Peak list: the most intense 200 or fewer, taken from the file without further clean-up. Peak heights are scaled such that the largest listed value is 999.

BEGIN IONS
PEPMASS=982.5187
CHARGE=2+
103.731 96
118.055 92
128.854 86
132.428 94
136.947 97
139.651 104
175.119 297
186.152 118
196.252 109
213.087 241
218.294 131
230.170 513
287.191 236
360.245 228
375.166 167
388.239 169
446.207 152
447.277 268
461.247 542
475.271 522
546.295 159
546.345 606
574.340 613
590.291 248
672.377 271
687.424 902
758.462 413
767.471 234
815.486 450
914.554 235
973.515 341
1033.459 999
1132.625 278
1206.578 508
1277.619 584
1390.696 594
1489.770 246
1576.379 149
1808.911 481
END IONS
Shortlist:
1) [TMT6plex]-GTSVIAGVW[Dioxidation]LEETGQR (prob. 0.90)
Monoisotopic mass: 1963.0214 Da | Mass error: +0.8 ppm | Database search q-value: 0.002 | Protein match: Plectin (PLEC, A0A8I3N0L9) | Residues: 3101-3116 | Taxon: Canis lupus | Measured neutral mass: 1963.023 Da | Order not shown by the fragments: L10-E11, T13-Q15
Interpreted peaks: 175.119 is y1 +R; 461.247 is y4 +TGQ; 590.291 is y5 +E; 1206.578 is y10; 1277.619 is y11 +A; 1390.696 is y12 +I; 1489.770 is y13 +V; 287.191 is b1 +[TMT6plex]-G; 388.239 is b2 +T; 475.271 is b3 +S; 574.340 is b4 +V; 687.424 is b5 +I; 758.462 is b6 +A; 815.486 is b7 +G; 914.554 is b8 +V; 1132.625 is b9 +W[Dioxidation]; 1033.459 is y8-NH3; 360.245 is a2; 447.277 is a3; 546.345 is a4; 973.515 is precursor-H2O++; 375.166 is internal GVW[Dioxidation]; 446.207 is internal AGVW[Dioxidation]; 230.170 is whole tag

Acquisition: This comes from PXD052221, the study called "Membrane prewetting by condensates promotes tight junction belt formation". Origin (species): Canis lupus familiaris. Digest: trypsin. Source instrument: Orbitrap Fusion Lumos.